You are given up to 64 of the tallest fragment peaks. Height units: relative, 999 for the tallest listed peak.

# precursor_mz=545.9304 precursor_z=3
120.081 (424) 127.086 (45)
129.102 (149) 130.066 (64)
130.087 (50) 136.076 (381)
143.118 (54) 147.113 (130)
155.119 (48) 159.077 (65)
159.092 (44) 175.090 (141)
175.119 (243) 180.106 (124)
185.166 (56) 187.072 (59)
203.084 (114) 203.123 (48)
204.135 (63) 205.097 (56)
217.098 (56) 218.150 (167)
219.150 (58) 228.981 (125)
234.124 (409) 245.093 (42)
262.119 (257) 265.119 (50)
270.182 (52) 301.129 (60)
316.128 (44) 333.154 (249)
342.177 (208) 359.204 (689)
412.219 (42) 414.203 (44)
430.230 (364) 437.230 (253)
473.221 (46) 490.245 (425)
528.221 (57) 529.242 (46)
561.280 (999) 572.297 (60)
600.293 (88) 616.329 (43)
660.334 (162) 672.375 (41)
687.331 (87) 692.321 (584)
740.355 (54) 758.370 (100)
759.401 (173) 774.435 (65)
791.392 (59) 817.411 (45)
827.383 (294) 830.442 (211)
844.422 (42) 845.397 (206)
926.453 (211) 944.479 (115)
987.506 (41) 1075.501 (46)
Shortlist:
1. LWHYSASVMAMPSR | 0.99
Formula: C73H110N20O19S2; Error: -0.2 ppm; Share of listed intensity explained: 57%; Cleavages seen: 10 of 13; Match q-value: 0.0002
Fragment assignments:
m/z 175.119: y1
m/z 359.204: y3
m/z 180.106: y3 2+
m/z 490.245: y4
m/z 561.280: y5
m/z 692.321: y6
m/z 791.392: y7
m/z 437.230: b3
m/z 600.293: b4
m/z 687.331: b5
m/z 758.370: b6
m/z 845.397: b7
m/z 1075.501: b9
m/z 342.177: y3-NH3
m/z 473.221: y4-NH3
m/z 740.355: b6-H2O
m/z 827.383: b7-H2O
m/z 926.453: b8-H2O
m/z 572.297: a4
m/z 159.077: int SA
m/z 175.090: int MA-CO
m/z 203.084: int MA
m/z 301.129: int HY
m/z 136.076: imm. Y
m/z 159.092: imm. W

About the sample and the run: Experimental condition: organism: Metallosphaera javensis and Candidatus Micrarchaeota ARM-1; material: whole cells; treatment: co-culture with symbiont ARM-1. Enzyme: trypsin. Instrument: Orbitrap Exploris 480; fragmentation: HCD.